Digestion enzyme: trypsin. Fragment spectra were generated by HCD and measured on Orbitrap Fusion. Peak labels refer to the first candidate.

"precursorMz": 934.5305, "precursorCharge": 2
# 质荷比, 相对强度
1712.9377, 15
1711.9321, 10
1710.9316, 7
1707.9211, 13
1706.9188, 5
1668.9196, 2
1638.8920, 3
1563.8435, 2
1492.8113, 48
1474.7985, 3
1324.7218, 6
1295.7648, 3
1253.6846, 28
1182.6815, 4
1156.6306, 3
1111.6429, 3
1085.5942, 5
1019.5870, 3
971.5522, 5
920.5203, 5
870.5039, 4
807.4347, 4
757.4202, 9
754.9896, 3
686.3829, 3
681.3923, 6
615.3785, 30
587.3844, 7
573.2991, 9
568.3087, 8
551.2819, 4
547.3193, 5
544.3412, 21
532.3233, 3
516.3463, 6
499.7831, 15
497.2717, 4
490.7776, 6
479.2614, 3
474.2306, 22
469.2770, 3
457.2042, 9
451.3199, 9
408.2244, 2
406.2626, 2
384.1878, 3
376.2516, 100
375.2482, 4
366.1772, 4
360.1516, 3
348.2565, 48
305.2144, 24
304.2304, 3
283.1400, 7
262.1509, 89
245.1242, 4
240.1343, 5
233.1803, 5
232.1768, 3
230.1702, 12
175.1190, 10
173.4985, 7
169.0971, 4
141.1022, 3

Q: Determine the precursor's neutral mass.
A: 1867.046 Da, calculated as (m/z − 1.00728) × 2.

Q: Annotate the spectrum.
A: {"PA-CO internal": 141.1022, "PA internal": 169.0971, "y1": 175.1190, "PAA internal": 240.1343, "y2-NH3": 245.1242, "y2": 262.1509, "PAN internal": 283.1400, "tag ion": 305.2144, "a1": 348.2565, "y3-NH3": 360.1516, "b1": 376.2516, "PANT internal": 384.1878, "PAAPA internal": 408.2244, "y4-NH3": 457.2042, "y4": 474.2306, "PANTL internal": 497.2717, "a3": 516.3463, "b3": 544.3412, "PANTLA internal": 568.3087, "y5": 573.2991, "a4": 587.3844, "b4": 615.3785, "y6": 686.3829, "y7": 757.4202, "y8": 870.5039, "y9": 971.5522, "y10": 1085.5942, "b9": 1111.6429, "y11": 1156.6306, "b10": 1182.6815, "y12": 1253.6846, "b11": 1295.7648, "y13": 1324.7218, "y15-H2O": 1474.7985, "y15": 1492.8113}

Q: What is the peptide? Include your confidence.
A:
1. [TMTpro]-APAAPANTLAIVPDSR - 99%

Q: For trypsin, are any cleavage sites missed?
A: None were missed.

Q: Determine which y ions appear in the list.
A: y1, y2, y4, y5, y6, y7, y8, y9, y10, y11, y12, y13 and y15.